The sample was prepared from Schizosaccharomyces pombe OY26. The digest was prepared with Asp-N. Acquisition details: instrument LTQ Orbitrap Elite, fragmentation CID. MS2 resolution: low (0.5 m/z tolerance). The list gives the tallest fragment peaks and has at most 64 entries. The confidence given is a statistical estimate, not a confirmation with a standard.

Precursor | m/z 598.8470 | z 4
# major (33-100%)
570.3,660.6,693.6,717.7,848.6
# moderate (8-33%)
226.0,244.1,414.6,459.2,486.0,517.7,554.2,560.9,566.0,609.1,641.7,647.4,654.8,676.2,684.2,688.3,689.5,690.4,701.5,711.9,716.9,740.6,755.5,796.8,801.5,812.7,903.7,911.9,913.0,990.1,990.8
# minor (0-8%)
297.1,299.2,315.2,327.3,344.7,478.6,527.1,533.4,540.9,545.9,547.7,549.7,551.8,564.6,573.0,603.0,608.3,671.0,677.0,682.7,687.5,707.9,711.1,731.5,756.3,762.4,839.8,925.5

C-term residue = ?
Lysine, symbol K.

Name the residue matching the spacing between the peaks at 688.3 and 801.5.
The interval measures 113.2 and matches leucine or isoleucine (L/I), residue mass 113.1.

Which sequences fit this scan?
{"DKAVGVQANSPRGVVLITKTNPK": "secure"}

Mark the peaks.
b2-H2O or y2-H2O (226.0), y2 or b2 (244.1), b3-H2O (297.1), b3 (315.2), y6²⁺ (344.7), y4 (459.2), b10²⁺ (486.0), b6 (570.3), y18³⁺ (641.7), y19³⁺ (660.6), y6 (688.3), y20³⁺ (693.6), y13²⁺ (711.9), y14²⁺ (755.5), b16²⁺ (796.8), y7 (801.5), y15²⁺ (812.7), b18²⁺ (903.7), y17²⁺ (911.9), y19²⁺ (990.1)

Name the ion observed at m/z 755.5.
m/z 755.5 is identified as y14²⁺, representing the last 14 residues (SPRGVVLITKTNPK), charge 2+.

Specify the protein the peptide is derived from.
Large ribosomal subunit protein eL28 (rpl44, O14069), residues 51 to 73.

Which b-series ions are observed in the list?
b3, b6, b10, b16 and b18.